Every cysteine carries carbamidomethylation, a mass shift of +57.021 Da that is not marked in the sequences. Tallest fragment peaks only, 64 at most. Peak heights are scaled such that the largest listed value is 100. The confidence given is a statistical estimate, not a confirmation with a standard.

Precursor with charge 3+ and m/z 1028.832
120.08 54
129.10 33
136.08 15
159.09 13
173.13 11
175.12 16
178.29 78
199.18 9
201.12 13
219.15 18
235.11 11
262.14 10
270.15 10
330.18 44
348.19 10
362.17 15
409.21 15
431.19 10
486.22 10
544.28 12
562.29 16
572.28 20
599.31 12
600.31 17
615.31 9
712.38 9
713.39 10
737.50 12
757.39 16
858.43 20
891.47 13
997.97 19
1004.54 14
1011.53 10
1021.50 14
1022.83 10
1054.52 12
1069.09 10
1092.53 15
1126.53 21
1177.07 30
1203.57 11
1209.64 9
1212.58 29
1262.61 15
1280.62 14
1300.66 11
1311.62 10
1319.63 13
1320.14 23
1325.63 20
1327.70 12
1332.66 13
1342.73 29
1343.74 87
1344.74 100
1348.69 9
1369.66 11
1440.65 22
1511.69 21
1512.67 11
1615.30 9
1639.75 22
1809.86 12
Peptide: LSFVDVATGSLGQGLGAACGMAYTGKYFDK 99%
PTMs: only the fixed ones; Share of listed intensity explained: 51%; Backbone bonds with an ion: 22 of 29; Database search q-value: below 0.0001; Protein match: Transketolase-like protein 2 (Tktl2, Q9D4D4); Measured neutral mass: 3083.474 Da; Stretches of unproven order: L1-S2, G9-S10, G12-Q13, G16-A17, G20-M21, G25-K26, D29-K30
Marked peaks: y(2) 262.14; y(3) 409.21; y(4) 572.28; y(6) 757.39; y(7) 858.43; y(8) 1021.50; y(9) 1092.53; y(11) 1280.62; y(12) 1440.65; y(13) 1511.69; y(15) 1639.75; y(17) 1809.86; y(19)++ 997.97; y(20)++ 1054.52; y(22)++ 1126.53; y(23)++ 1177.07; y(24)++ 1212.58; y(26)++ 1319.63; b(2) 201.12; b(3) 348.19; b(5) 562.29; b(14) 1332.66; y(1)-H2O 129.10; y(11)-H2O 1262.61; y(24)-H2O++ 1203.57; b(3)-H2O 330.18; b(5)-H2O 544.28; a(2) 173.13; prec-H2O+++ 1022.83; internal SF 235.11; internal FVD 362.17; imm F 120.08; imm Y 136.08; y(26)++ 13C 1320.14

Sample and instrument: The sample under study is from Mus musculus. The study asks how the NMD endonuclease SMG6 acts in male germ cells and whether it links to the chromatoid body and the piRNA pathway. Testis lysates from adult mice were immunoprecipitated with anti-SMG6, anti-SMG7 or rabbit IgG control, and the bound proteins were identified by mass spectrometry. Experimental condition: material: chromatoid body from testis; genotype: control (Smg6 floxed, Ngn3-Cre negative); extract: DDX4 immunoprecipitation (chromatoid body isolation). The peptides come from proteins digested with trypsin. Run on LTQ Orbitrap Elite, fragmented with HCD.